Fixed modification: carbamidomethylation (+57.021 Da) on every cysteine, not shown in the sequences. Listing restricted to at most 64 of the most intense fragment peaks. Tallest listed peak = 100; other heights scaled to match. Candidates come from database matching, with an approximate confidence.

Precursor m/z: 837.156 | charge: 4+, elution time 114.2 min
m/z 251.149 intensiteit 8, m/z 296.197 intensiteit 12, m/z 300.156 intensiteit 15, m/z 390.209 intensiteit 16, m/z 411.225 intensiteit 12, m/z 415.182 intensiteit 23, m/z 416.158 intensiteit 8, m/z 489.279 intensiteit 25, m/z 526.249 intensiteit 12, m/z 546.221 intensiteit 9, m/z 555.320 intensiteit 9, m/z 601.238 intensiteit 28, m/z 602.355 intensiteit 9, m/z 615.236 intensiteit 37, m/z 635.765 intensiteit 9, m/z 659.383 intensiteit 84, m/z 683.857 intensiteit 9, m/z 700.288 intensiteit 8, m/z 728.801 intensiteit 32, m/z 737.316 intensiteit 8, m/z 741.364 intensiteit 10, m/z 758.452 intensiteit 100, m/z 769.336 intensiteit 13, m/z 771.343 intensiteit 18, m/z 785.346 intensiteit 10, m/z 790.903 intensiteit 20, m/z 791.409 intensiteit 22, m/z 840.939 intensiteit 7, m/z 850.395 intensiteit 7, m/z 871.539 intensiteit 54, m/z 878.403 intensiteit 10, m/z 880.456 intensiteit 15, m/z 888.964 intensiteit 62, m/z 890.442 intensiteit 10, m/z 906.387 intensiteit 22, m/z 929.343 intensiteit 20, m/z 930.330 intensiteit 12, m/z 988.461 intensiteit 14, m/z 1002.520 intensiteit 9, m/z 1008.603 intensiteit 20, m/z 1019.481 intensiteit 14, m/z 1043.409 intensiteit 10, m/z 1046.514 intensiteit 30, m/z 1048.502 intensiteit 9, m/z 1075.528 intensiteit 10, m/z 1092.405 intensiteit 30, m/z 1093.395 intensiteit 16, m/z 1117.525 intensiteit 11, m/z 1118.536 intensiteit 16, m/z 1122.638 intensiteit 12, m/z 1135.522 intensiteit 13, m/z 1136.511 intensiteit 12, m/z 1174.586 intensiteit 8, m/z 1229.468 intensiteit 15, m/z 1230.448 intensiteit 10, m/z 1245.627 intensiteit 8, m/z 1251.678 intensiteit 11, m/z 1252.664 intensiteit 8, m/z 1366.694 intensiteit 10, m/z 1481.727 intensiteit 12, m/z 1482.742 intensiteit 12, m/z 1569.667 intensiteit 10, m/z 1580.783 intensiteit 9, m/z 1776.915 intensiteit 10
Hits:
1. DALDMMHDYHIGGIPVVDDENHLVGIVTNR [99%]
PTMs: none; Monoisotopic mass: 3344.5918 Da; Bond coverage: 23 of 29; Precursor neutral mass: 3344.595 Da; Residues the ladder does not order: D1-L3, H7-D8, P15-V16, T28-R30
Assigned peaks: 251.149 -> int(HI) | 296.197 -> int(PVV) | 300.156 -> b3 | 390.209 -> y3 | 411.225 -> int(PVVD) | 415.182 -> b4 | 416.158 -> int(HDY) | 489.279 -> y4 | 526.249 -> int(PVVDD) | 546.221 -> b5 | 602.355 -> y5 | 615.236 -> b10²⁺ | 659.383 -> y6 | 683.857 -> y12²⁺ | 700.288 -> b12²⁺ | 728.801 -> b13²⁺ | 741.364 -> y13²⁺ | 758.452 -> y7 | 785.346 -> b14²⁺ | 790.903 -> y14²⁺ | 791.409 -> y14²⁺ isotope | 871.539 -> y8 | 880.456 -> y16-NH3²⁺ | 888.964 -> y16²⁺ | 890.442 -> y24³⁺ | 929.343 -> b8 | 1002.520 -> y19²⁺ | 1008.603 -> y9 | 1092.405 -> b9 | 1122.638 -> y10 | 1229.468 -> b10 | 1251.678 -> y11 | 1366.694 -> y12 | 1481.727 -> y13 | 1482.742 -> y13 isotope | 1569.667 -> b14 | 1580.783 -> y14 | 1776.915 -> y16

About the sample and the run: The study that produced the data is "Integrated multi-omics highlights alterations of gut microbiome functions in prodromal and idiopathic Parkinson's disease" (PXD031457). The sample: organism: human gut metagenome; material: feces. Digestion: trypsin. Data acquired on Q Exactive HF.